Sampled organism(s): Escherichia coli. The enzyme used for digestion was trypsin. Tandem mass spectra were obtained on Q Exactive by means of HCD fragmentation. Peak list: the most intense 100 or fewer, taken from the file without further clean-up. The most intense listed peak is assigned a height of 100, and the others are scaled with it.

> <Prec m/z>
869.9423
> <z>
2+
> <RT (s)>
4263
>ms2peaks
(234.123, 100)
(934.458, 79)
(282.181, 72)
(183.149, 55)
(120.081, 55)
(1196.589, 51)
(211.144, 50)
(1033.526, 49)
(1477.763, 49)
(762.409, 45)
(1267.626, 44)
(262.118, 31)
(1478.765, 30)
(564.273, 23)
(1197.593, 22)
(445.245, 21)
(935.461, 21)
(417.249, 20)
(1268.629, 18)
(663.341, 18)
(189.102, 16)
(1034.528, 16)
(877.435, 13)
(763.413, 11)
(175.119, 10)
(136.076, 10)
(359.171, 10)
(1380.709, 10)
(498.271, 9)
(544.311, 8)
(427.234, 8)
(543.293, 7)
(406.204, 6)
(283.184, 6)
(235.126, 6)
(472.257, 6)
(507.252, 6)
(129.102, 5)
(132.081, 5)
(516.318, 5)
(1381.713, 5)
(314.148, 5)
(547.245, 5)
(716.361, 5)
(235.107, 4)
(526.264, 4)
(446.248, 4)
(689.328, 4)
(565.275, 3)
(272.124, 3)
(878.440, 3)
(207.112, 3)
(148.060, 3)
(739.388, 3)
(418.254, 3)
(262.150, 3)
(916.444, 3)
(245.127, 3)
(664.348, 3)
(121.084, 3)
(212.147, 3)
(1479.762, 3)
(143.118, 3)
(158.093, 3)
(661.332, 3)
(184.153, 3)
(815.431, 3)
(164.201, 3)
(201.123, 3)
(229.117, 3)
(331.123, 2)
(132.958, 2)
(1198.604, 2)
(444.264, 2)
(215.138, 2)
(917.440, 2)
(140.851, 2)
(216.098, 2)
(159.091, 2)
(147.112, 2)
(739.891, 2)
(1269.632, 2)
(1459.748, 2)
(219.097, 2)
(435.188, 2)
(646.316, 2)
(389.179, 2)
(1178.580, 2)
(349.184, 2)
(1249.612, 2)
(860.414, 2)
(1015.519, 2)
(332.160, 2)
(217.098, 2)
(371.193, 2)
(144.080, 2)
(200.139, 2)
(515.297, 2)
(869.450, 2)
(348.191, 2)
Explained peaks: 175.119 is y1+, 262.150 is y2+, 349.184 is y3+, 406.204 is y4+, 507.252 is y5+, 564.273 is y6+, 663.341 is y7+, 762.409 is y8+, 877.435 is y9+, 934.458 is y10+, 1033.526 is y11+, 1196.589 is y12+, 1267.626 is y13+, 1380.709 is y14+, 1477.763 is y15+, 739.388 is y15++, 262.118 is b2+, 359.171 is b3+, 472.257 is b4+, 543.293 is b5+, 158.093 is y1-NH3+, 245.127 is y2-NH3+, 332.160 is y3-NH3+, 389.179 is y4-NH3+, 547.245 is y6-NH3+, 646.316 is y7-NH3+, 860.414 is y9-NH3+, 916.444 is y10-H2O+, 1015.519 is y11-H2O+, 1178.580 is y12-H2O+, 1249.612 is y13-H2O+, 234.123 is a2+, 444.264 is a4+, 515.297 is a5+, 183.149 is internal PL-CO, 207.112 is internal AY-CO, 211.144 is internal PL, 216.098 is internal GTG, 235.107 is internal AY, 272.124 is internal VGD, 282.181 is internal PLA, 348.191 is internal LAY, 371.193 is internal VGDV, 435.188 is internal YVGD, 445.245 is internal PLAY, 544.311 is internal PLAYV, 120.081 is imm(F), 136.076 is imm(Y), 121.084 is imm(F) M+1, 184.153 is internal PL-CO M+1, 212.147 is internal PL M+1, 235.126 is a2+ M+1, 283.184 is internal PLA M+1, 446.248 is internal PLAY M+1, 565.275 is y6+ M+1, 664.348 is y7+ M+1, 739.891 is y15++ M+1, 763.413 is y8+ M+1, 878.440 is y9+ M+1, 917.440 is y10-H2O+ M+1, 935.461 is y10+ M+1, 1034.528 is y11+ M+1, 1197.593 is y12+ M+1, 1198.604 is y12+ M+2, 1268.629 is y13+ M+1, 1269.632 is y13+ M+2, 1381.713 is y14+ M+1, 1478.765 is y15+ M+1, 1479.762 is y15+ M+2
Top hit: [+57.0215]-GFPLAYVGDVVGTGSSR
Posterior probability: 0.65
Next best: another sequence or form (0.35)
Observed mass: 1737.870 Da